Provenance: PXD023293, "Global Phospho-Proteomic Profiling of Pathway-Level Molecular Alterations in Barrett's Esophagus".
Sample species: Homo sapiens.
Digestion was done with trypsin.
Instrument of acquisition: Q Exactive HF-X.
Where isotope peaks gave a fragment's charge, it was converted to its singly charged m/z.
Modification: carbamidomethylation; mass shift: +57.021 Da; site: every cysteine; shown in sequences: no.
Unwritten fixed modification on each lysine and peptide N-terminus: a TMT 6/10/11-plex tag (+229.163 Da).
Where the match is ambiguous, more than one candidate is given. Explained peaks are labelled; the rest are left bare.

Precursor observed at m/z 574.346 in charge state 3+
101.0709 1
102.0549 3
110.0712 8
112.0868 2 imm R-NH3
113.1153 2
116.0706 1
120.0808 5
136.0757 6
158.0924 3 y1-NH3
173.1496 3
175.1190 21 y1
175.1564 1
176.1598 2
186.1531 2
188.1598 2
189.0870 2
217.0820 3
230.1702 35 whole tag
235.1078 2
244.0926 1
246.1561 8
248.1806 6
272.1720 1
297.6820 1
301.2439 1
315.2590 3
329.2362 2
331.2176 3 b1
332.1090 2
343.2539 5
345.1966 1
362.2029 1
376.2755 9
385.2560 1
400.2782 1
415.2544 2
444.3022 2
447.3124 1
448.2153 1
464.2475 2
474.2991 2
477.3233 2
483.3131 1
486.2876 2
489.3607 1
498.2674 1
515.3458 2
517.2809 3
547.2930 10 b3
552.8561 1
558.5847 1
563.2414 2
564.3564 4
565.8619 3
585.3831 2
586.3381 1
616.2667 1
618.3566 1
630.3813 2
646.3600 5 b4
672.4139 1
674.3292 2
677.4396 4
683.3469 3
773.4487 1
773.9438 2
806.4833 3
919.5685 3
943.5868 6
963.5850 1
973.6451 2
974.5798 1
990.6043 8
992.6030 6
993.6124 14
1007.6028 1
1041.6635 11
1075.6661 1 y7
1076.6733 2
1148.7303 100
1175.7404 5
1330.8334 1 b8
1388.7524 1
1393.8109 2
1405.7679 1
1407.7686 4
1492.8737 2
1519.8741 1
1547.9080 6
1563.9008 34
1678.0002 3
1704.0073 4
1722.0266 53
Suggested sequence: TTDVLTIKTDR (highly likely, 90%)
Modifications: only the fixed ones
Intensity explained: 16%
Cleavages seen: 5 of 10
Source protein: Small ribosomal subunit protein mS35 (MRPS35, P82673)
Stretches of unproven order: T2-D3, L5-K8, T9-D10